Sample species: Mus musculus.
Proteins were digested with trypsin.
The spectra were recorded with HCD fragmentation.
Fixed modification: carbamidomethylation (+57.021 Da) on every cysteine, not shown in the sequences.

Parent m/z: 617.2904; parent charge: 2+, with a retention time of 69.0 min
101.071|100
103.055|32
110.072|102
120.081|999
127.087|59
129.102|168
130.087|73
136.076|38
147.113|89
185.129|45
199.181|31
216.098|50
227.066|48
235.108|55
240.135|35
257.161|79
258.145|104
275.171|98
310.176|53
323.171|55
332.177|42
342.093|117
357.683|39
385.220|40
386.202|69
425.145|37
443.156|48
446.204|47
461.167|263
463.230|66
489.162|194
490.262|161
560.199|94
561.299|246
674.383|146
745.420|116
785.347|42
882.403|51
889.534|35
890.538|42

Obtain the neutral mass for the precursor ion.
First m/z − 1.00728, then × 2: 1232.566 Da.

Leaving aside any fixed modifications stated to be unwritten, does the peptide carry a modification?
Yes, it bears cyclisation to pyroglutamate on the N-terminus.

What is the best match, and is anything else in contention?
[Gln->pyro-Glu]-QDDFALASQQK
ID confidence: confident
Also possible: none

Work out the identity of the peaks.
- imm. Q, 101.071
- imm. F, 120.081
- y1-H2O, 129.102
- y1-NH3, 130.087
- y1, 147.113
- int(AL), 185.129
- int(SQ), 216.098
- b2, 227.066
- y2-H2O, 257.161
- y2-NH3, 258.145
- y2, 275.171
- b3, 342.093
- y3-H2O, 385.220
- y3-NH3, 386.202
- a4, 461.167
- b4, 489.162
- y4, 490.262
- b5, 560.199
- y5, 561.299
- y6, 674.383
- y7, 745.420

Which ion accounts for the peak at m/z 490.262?
Identity of m/z 490.262: y4 - the last 4 residues (SQQK), charge 1+.

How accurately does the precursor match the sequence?
Calculated m/z 617.2909 implies an error of -0.9 ppm.

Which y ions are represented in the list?
y1, y2, y4, y5, y6 and y7.